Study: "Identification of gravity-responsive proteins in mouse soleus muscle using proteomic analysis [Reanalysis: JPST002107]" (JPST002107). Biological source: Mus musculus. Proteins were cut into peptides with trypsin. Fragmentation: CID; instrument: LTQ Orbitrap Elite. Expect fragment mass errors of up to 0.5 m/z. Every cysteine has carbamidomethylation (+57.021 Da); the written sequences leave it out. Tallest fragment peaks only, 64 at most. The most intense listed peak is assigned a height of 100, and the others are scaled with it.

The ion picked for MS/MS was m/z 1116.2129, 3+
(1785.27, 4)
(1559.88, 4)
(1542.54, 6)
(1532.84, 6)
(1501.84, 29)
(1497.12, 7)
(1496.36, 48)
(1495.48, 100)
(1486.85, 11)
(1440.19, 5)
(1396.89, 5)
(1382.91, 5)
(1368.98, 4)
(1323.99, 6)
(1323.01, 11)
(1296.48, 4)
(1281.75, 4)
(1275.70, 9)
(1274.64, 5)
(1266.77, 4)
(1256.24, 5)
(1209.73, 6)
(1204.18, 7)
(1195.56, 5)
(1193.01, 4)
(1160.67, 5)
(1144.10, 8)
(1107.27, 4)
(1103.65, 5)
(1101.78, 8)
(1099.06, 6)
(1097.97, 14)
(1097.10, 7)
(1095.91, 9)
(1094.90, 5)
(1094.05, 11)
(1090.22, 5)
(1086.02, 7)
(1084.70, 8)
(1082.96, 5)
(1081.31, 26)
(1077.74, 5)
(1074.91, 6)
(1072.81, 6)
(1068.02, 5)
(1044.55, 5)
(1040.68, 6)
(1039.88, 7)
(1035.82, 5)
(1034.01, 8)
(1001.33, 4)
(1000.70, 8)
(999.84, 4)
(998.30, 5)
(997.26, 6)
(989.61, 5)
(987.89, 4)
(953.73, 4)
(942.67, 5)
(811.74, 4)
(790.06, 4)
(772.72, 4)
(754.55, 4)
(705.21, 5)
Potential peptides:
#1 DLKPETDYVVN(+0.98)VYSVVEDEYSEPLKGTEK	35%
Observed mass: 3345.617 Da
Labelled peaks: 1094.05 [y19 2+], 1193.01 [y21 2+], 1274.64 [y22 2+], 1382.91 [y24 2+], 1495.48 [y26 2+], 1559.88 [y27 2+], 1160.67 [b10], 1275.70 [b11], 1034.01 [b18 2+], 1323.01 [y23-H2O 2+], 1486.85 [y26-H2O 2+], 1044.55 [b9-NH3]